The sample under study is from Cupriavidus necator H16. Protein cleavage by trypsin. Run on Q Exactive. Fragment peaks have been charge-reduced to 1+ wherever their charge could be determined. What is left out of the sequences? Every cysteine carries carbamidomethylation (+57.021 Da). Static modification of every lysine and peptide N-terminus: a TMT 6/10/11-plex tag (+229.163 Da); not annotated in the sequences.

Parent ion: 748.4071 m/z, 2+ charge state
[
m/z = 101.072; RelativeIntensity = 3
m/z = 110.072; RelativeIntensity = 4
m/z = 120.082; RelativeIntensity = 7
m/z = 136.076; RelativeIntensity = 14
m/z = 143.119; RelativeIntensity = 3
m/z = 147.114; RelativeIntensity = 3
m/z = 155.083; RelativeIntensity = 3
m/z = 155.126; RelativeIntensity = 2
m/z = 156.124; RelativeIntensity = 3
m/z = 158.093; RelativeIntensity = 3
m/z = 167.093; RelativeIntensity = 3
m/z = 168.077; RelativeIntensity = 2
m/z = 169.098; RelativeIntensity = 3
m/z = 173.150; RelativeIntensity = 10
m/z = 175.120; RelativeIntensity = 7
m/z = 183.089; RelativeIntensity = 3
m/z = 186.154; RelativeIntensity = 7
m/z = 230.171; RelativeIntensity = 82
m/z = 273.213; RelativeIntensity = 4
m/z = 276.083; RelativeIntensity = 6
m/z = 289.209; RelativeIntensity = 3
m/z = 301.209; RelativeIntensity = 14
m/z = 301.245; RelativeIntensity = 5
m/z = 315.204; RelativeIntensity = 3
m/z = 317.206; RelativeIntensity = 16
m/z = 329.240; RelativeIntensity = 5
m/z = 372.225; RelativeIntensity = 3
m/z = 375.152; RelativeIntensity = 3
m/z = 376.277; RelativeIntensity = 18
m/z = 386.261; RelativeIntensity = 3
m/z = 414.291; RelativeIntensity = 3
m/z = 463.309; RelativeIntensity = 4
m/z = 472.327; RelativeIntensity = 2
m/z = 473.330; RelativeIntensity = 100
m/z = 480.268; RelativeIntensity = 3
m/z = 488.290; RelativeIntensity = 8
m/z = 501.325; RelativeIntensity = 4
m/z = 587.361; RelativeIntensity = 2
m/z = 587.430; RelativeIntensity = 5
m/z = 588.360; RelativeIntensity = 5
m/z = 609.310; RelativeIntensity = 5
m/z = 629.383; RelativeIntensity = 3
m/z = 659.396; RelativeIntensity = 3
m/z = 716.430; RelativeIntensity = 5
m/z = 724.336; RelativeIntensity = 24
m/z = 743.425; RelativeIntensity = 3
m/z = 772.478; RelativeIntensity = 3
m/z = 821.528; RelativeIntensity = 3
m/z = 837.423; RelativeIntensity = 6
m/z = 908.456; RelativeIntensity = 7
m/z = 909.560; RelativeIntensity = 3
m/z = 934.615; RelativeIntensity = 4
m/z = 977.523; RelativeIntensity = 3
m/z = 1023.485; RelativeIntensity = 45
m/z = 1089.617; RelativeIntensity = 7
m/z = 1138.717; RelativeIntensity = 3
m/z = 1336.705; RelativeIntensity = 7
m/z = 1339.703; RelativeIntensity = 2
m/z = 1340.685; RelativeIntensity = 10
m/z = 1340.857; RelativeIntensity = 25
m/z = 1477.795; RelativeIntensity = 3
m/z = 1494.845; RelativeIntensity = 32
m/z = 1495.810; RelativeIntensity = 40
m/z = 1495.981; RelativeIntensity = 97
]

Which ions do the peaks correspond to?
y1 +K 376.277; y2 +P 473.330; y3 +D 588.360; y4 +A 659.396; y5 +L 772.478; b1 +S 317.206; b2 +Y 480.268; b3 +E 609.310; b4 +D 724.336; b5 +L 837.423; b6 +A 908.456; b7 +D 1023.485; a1 289.209; parent 1495.810; immonium Y 136.076; tag ion 230.171

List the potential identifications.
SYEDLADPK
Confidence: very strong, 99%

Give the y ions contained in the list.
y1, y2, y3, y4 and y5.

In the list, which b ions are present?
b1, b2, b3, b4, b5, b6 and b7.

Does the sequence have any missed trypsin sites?
No, none.

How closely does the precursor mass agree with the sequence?
The calculated m/z equals 748.4059; accordingly, the error equals +1.7 ppm.